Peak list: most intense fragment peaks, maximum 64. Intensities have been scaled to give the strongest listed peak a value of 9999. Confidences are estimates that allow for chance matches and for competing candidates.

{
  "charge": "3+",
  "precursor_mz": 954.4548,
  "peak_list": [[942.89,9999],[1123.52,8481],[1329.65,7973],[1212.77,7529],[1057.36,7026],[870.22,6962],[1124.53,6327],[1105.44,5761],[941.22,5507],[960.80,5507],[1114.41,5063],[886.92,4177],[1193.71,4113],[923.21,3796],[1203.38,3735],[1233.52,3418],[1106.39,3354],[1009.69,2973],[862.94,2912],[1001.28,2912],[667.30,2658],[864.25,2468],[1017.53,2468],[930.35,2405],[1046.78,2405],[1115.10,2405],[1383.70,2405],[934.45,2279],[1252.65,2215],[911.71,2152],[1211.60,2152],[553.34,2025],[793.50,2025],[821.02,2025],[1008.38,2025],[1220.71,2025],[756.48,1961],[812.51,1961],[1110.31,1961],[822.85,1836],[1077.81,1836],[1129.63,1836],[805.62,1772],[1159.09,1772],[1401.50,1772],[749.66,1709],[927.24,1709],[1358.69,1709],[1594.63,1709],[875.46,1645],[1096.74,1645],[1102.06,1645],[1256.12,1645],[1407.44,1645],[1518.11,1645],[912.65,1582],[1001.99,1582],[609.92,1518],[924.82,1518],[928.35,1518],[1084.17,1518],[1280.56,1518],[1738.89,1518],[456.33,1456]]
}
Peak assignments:
- b14++, 756.48
- y14-H2O++ or b9-NH3+, 812.51
- b16++, 870.22
- y16++, 960.80
- b11+ or b20++, 1057.36
- y19++, 1110.31
- b21++, 1114.41
- y10+, 1123.52
- y10+ isotope, 1124.53
- b12+, 1220.71
- y23++, 1280.56
- b13+, 1383.70
- b16+, 1738.89
Call: SVN[Deamidated]GVNASVLDYYQNIGTSENPVYEK
Reliability: about even
Next best: SVNGVN[Deamidated]ASVLDYYQNIGTSENPVYEK (less likely)
Observed mass: 2860.343 Da

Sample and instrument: Species listed for the study: Bathymodiolus thermophilus and Bathymodiolus azoricus. Sample details: material: gill tissue. Proteins were cut into peptides with trypsin. The fragment scans are low resolution (about ±0.5 m/z).